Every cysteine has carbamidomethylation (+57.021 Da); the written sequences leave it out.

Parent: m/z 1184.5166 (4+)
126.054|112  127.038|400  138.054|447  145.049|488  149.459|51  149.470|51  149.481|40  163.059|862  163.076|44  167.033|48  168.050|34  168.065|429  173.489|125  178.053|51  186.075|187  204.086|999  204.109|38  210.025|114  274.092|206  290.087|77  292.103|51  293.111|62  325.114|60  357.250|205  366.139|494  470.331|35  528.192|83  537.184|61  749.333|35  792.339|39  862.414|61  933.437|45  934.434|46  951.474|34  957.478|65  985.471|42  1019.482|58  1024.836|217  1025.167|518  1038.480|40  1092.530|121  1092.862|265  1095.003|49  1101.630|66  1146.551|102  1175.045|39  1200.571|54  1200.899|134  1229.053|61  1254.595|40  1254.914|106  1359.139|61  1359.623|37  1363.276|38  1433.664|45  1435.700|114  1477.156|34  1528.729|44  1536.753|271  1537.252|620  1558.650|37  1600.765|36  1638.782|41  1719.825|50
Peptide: no confident match

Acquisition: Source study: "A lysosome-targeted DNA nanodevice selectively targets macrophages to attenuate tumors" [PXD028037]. Taxon: Mus musculus. Protease for the digest: trypsin. Precursors were fragmented using HCD; instrument: Orbitrap Fusion Lumos.